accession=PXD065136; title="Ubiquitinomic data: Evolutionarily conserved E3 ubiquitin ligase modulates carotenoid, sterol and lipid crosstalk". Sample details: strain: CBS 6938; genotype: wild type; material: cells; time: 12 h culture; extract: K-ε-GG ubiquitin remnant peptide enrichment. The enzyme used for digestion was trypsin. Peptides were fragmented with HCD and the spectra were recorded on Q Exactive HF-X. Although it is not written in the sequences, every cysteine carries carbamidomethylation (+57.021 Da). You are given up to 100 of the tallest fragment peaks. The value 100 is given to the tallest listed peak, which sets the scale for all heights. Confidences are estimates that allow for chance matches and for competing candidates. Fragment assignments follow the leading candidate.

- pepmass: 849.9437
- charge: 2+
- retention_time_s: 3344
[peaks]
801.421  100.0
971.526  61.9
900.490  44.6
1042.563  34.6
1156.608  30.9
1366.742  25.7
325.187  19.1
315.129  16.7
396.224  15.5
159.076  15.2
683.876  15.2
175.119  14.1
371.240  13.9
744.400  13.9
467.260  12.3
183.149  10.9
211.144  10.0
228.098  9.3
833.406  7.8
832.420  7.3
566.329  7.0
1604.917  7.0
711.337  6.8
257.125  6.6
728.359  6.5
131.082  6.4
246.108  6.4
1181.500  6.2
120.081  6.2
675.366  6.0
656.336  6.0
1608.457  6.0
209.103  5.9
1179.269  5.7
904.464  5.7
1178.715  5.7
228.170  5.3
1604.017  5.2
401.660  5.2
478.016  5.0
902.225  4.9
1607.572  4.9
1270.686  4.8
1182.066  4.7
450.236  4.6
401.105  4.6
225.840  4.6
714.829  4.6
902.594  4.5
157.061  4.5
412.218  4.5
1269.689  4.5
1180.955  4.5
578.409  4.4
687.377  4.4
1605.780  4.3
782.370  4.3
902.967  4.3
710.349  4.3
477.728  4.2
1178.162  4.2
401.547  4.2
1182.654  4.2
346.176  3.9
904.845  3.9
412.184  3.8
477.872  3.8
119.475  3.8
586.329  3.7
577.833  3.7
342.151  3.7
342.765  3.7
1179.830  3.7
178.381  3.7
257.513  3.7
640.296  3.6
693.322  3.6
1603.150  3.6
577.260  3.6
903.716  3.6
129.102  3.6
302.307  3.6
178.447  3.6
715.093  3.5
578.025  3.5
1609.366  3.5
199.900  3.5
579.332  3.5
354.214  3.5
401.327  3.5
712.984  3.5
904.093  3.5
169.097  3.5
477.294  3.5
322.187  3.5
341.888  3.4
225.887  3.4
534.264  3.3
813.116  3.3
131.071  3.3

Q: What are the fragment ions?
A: 131.082 [a2], 159.076 [b2], 175.119 [y1], 183.149 [int PL-CO], 211.144 [int PL], 228.098 [b3-H2O], 246.108 [b3], 257.125 [int NAA], 315.129 [b4-H2O], 325.187 [int PLN], 354.214 [y3-NH3], 371.240 [y3], 396.224 [int PLNA], 412.184 [b5-H2O], 412.218 [int SPLN], 467.260 [int PLNAA], 566.329 [int PLNAAV], 586.329 [y5], 640.296 [b7-NH3], 675.366 [y14-NH3 2+], 683.876 [y14 2+], 687.377 [y6], 710.349 [b8-H2O], 711.337 [b8-NH3], 728.359 [b8], 744.400 [y7], 782.370 [b9-NH3], 801.421 [y8], 900.490 [y9], 971.526 [y10], 1042.563 [y11], 1156.608 [y12], 1269.689 [y13], 1270.686 [y13 iso1], 1366.742 [y14]

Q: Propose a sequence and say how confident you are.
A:
1. SASSPLNAAVGGTNTPVR, 99%